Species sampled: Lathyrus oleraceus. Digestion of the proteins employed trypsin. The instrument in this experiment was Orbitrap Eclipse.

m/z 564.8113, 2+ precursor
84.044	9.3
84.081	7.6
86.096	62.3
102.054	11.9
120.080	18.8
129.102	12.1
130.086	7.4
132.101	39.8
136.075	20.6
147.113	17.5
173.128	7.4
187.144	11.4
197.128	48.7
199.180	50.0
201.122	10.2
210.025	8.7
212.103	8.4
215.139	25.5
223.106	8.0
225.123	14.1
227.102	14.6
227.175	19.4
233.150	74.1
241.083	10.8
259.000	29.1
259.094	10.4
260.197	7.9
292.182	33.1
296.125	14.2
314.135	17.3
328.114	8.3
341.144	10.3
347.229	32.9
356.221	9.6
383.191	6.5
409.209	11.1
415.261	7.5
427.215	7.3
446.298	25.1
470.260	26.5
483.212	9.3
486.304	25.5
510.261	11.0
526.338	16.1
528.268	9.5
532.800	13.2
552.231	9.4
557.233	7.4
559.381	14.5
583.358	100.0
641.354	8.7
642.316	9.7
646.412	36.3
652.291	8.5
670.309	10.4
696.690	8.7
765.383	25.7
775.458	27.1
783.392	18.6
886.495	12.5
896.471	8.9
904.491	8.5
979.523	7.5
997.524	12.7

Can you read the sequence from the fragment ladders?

Precursor m/z = 564.8113, charge = 2+, neutral mass = 1127.608 Da.

y ladder, read from the C-terminal end, beginning with water plus a proton (19.018):
y1 147.113: +128.095 = K
y2 260.197: +113.084 = L/I
y3 347.229: +87.032 = S
y4 446.298: +99.069 = V
y5 559.381: +113.083 = L/I
y6 646.412: +87.031 = S
y7 775.458: +129.046 = E
y8 904.491: +129.033 = E
MH+ exceeds the last y ion by 224.12, corresponding to a gap, left open

The b-ion series, read from the N-terminus, with a start of 1.007 (one proton):
b(n) 225.123: +224.116 = a gap, left open
b(n) 483.212: +258.089 = maybe E + E

Combined: <224.116>EESLVSLK. These steps give only the mass of each gap. L is written for L/I.

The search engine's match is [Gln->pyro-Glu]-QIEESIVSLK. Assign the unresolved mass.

[Gln->pyro-Glu]-QI accounts for the 224.116 gap (calc. 224.116).
Its calculated mass is 1127.607 Da, and the precursor gives 1127.608.

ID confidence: very high, 99%
Ions assigned:
ion	m/z
a(1)	84.044
immonium K-NH3	84.081
immonium L/I	86.096
immonium E	102.054
y(1)-H2O	129.102
y(1)-NH3	130.086
y(1)	147.113
a(2)	197.128
b(2)	225.123
y(2)	260.197
y(3)	347.229
y(4)	446.298
b(4)	483.212
b(5)-H2O	552.231
y(5)	559.381
y(6)	646.412
y(7)	775.458
y(8)-H2O	886.495
y(8)	904.491